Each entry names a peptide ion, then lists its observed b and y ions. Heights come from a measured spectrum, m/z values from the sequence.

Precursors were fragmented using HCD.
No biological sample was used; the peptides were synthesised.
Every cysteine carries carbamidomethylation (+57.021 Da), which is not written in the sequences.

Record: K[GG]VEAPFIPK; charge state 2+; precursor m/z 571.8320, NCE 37
BEGIN PEAKS
[147.113,0.16] y_1
[244.166,1.00] y_2
[342.214,0.05] b_2
[357.250,0.05] y_3
[471.256,0.06] b_3
[542.293,0.15] b_4
[601.371,0.08] y_5
[639.346,0.03] b_5
[672.408,0.06] y_6
[786.414,0.11] b_6
[801.451,0.13] y_7
[899.499,0.05] b_7
[900.519,0.06] y_8
END PEAKS

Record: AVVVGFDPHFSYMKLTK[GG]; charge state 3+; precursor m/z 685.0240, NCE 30
BEGIN PEAKS
[171.113,0.76] b_2
[261.156,0.27] y_1
[270.181,0.53] b_3
[362.203,0.34] y_2
[369.250,0.07] b_4
[475.287,0.11] y_3
[603.382,0.09] y_4
[634.826,0.17] y_9^2
[683.353,1.00] y_10^2
[734.423,0.06] y_5
[740.866,0.07] y_11^2
[814.401,0.11] y_12^2
[842.911,0.78] y_13^2
[846.434,0.04] b_15^2
[892.445,0.61] y_14^2
[897.486,0.06] y_6
[941.980,0.38] y_15^2
[984.518,0.19] y_7
[1131.587,0.17] y_8
[1268.646,0.02] y_9
[1365.698,0.10] y_10
END PEAKS

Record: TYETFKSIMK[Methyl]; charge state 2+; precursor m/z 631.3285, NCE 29
BEGIN PEAKS
[161.128,0.08] y_1
[265.118,0.46] b_2
[292.169,0.02] y_2
[394.161,0.15] b_3
[405.253,0.02] y_3
[434.752,0.09] y_7^2
[492.285,0.19] y_4
[495.209,0.04] b_4
[499.273,0.42] y_8^2
[580.805,0.40] y_9^2
[620.380,0.19] y_5
[767.448,0.32] y_6
[857.404,0.02] b_7
[868.496,0.64] y_7
[970.488,0.03] b_8
[997.539,1.00] y_8
[1101.529,0.03] b_9
END PEAKS

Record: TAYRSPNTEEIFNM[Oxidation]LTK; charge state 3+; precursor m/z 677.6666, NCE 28
BEGIN PEAKS
[147.113,0.12] y_1
[173.092,0.30] b_2
[248.160,0.13] y_2
[336.155,0.01] b_3
[361.245,0.06] y_3
[385.199,0.11] y_6^2
[395.696,0.07] b_7^2
[441.741,0.08] y_7^2
[446.220,0.19] b_8^2
[492.257,0.10] b_4
[508.280,0.06] y_4
[510.741,0.18] b_9^2
[575.262,0.34] b_10^2
[579.289,0.10] b_5
[621.308,0.01] y_10^2
[622.323,0.35] y_5
[631.804,0.06] b_11^2
[726.856,0.01] y_12^2
[769.391,1.00] y_6
[790.384,0.30] b_7
[835.878,0.07] b_14^2
[882.475,0.47] y_7
[891.432,0.16] b_8
[892.420,0.07] b_15^2
[929.954,0.41] y_15^2
[965.472,0.07] y_16^2
[1011.518,0.48] y_8
[1020.474,0.22] b_9
[1140.561,0.10] y_9
[1149.517,0.41] b_10
[1241.608,0.04] y_10
[1262.601,0.06] b_11
END PEAKS

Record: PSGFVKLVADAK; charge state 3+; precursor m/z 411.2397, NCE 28
BEGIN PEAKS
[147.113,0.21] y_1
[185.092,0.14] b_2
[218.150,1.00] y_2
[242.114,0.08] b_3
[252.145,0.01] y_5^2
[308.687,0.05] y_6^2
[333.177,0.08] y_3
[365.218,0.14] b_7^2
[372.734,0.05] y_7^2
[389.182,0.33] b_4
[404.214,0.31] y_4
[414.753,0.04] b_8^2
[422.269,0.03] y_8^2
[488.250,0.21] b_5
[495.803,0.03] y_9^2
[503.282,0.39] y_5
[507.785,0.16] b_10^2
[524.313,0.13] y_10^2
[567.830,0.46] y_11^2
[616.366,0.33] y_6
[729.429,0.03] b_7
[744.461,0.08] y_7
[843.530,0.02] y_8
END PEAKS

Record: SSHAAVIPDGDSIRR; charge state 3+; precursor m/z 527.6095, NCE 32
BEGIN PEAKS
[175.071,0.02] b_2
[175.119,0.10] y_1
[266.172,0.26] y_4^2
[312.130,0.31] b_3
[352.196,0.74] y_6^2
[383.167,0.18] b_4
[409.709,0.01] y_7^2
[454.204,0.14] b_5
[458.236,0.42] y_8^2
[514.778,0.22] y_9^2
[531.336,0.07] y_4
[553.273,0.14] b_6
[564.312,0.24] y_10^2
[599.831,0.81] y_11^2
[635.349,1.00] y_12^2
[666.357,0.05] b_7
[703.385,0.05] y_6
[703.879,0.06] y_13^2
[915.464,0.10] y_8
END PEAKS

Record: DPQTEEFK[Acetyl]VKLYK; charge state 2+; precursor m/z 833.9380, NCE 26
BEGIN PEAKS
[147.113,0.07] y_1
[213.087,0.01] b_2
[310.176,0.13] y_2
[341.146,0.05] b_3
[423.260,0.09] y_3
[442.193,0.07] b_4
[551.355,0.10] y_4
[571.236,0.03] b_5
[650.424,0.05] y_5
[679.354,0.02] b_11^2
[700.278,0.02] b_6
[727.898,0.11] y_11^2
[760.885,0.02] b_12^2
[776.424,1.00] y_12^2
[820.529,0.06] y_6
[967.598,0.12] y_7
[1017.452,0.07] b_8
[1096.640,0.12] y_8
[1116.521,0.06] b_9
[1225.683,0.15] y_9
[1326.730,0.22] y_10
[1357.700,0.06] b_11
[1454.789,0.02] y_11
[1520.763,0.02] b_12
END PEAKS

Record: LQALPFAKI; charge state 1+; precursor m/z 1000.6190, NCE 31
BEGIN PEAKS
[242.150,0.34] b_2
[260.197,0.14] y_2
[313.187,0.73] b_3
[331.234,0.12] y_3
[426.271,0.10] b_4
[575.355,1.00] y_5
[670.392,0.04] b_6
[688.439,0.09] y_6
[741.429,0.06] b_7
[759.476,0.07] y_7
[869.524,0.02] b_8
[887.535,0.08] y_8
END PEAKS

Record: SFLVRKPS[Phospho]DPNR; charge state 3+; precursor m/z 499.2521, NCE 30
BEGIN PEAKS
[175.119,0.09] y_1
[235.108,0.51] b_2
[348.192,0.11] b_3
[383.150,0.09] y_6^2
[386.215,1.00] y_3
[501.242,0.05] y_4
[525.248,0.09] y_8^2
[555.771,0.13] b_9^2
[574.782,0.29] y_9^2
[631.324,0.73] y_10^2
[731.456,0.11] b_6
END PEAKS

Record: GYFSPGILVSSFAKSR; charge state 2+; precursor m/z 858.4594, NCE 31
BEGIN PEAKS
[175.119,0.09] y_1
[221.092,0.18] b_2
[262.151,0.04] y_2
[368.160,0.18] b_3
[390.246,0.03] y_3
[455.193,0.10] b_4
[461.283,0.04] y_4
[497.788,0.02] y_9^2
[554.330,0.02] y_10^2
[582.840,0.04] y_11^2
[608.352,0.04] y_5
[609.267,0.02] b_6
[631.367,0.64] y_12^2
[674.883,0.15] y_13^2
[695.383,0.11] y_6
[722.351,0.06] b_7
[748.417,0.07] y_14^2
[771.404,0.02] b_15^2
[782.416,0.49] y_7
[835.435,0.02] b_8
[881.484,0.46] y_8
[994.568,0.62] y_9
[1107.652,0.09] y_10
[1164.674,0.20] y_11
[1261.726,1.00] y_12
[1348.758,0.20] y_13
[1495.827,0.04] y_14
END PEAKS

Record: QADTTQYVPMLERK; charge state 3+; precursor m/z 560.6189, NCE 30
BEGIN PEAKS
[147.113,0.03] y_1
[303.214,0.03] y_2
[387.221,0.42] y_6^2
[432.257,0.01] y_3
[436.755,0.02] y_7^2
[517.225,0.02] b_5
[518.286,0.01] y_8^2
[545.341,0.06] y_4
[582.316,0.03] y_9^2
[632.840,0.05] y_10^2
[645.284,0.11] b_6
[676.381,0.08] y_5
[683.363,0.03] y_11^2
[740.877,0.04] y_12^2
[773.434,1.00] y_6
[776.395,0.01] y_13^2
[808.347,0.08] b_7
[872.502,0.06] y_7
[1035.566,0.04] y_8
END PEAKS

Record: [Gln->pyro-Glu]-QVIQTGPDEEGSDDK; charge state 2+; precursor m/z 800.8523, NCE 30
BEGIN PEAKS
[147.113,0.08] y_1
[211.108,0.02] b_2
[262.140,0.15] y_2
[324.192,0.28] b_3
[377.167,0.05] y_3
[452.250,0.13] b_4
[464.199,0.08] y_4
[496.196,0.12] y_9^2
[521.220,0.32] y_5
[524.707,0.06] y_10^2
[553.298,0.22] b_5
[575.231,0.03] y_11^2
[639.260,0.05] y_12^2
[650.263,0.20] y_6
[779.305,0.17] y_7
[894.332,0.07] y_8
[991.385,0.49] y_9
[1048.406,1.00] y_10
[1149.454,0.76] y_11
[1277.513,0.05] y_12
END PEAKS

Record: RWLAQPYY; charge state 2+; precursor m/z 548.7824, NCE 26
BEGIN PEAKS
[182.081,0.16] y_1
[264.158,0.01] b_4^2
[328.187,0.14] b_5^2
[345.145,0.05] y_2
[376.714,0.08] b_6^2
[442.197,0.30] y_3
[456.272,0.04] b_3
[527.309,0.09] b_4
[655.367,1.00] b_5
[915.484,0.14] b_7
END PEAKS

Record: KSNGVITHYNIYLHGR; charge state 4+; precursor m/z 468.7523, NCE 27
BEGIN PEAKS
[175.119,0.17] y_1
[185.103,0.33] y_3^2
[216.134,0.07] b_2
[232.140,0.33] y_2
[241.645,0.11] y_4^2
[323.177,0.11] y_5^2
[350.703,0.04] b_7^2
[369.199,1.00] y_3
[387.199,0.07] b_4
[391.537,0.17] y_9^3
[419.233,0.11] b_8^2
[425.219,0.15] y_10^3
[436.741,0.07] y_7^2
[462.914,0.20] y_11^3
[464.242,0.24] b_12^3
[482.283,0.83] y_4
[486.267,0.20] b_5
[500.764,0.09] b_9^2
[514.944,0.11] y_13^3
[518.272,0.33] y_8^2
[547.623,0.07] b_14^3
[552.958,0.07] y_14^3
[557.786,0.67] b_10^2
[581.969,0.22] y_15^3
[586.802,0.54] y_9^2
[599.351,0.11] b_6
[614.328,0.87] b_11^2
[637.325,0.39] y_10^2
[645.347,0.43] y_5
[693.867,0.46] y_11^2
[695.859,0.20] b_12^2
[700.399,0.11] b_7
[743.402,0.09] y_12^2
[752.401,0.07] b_13^2
[758.431,0.13] y_6
[771.912,0.30] y_13^2
[837.458,0.04] b_8
[872.474,0.13] y_7
[1035.537,0.15] y_8
END PEAKS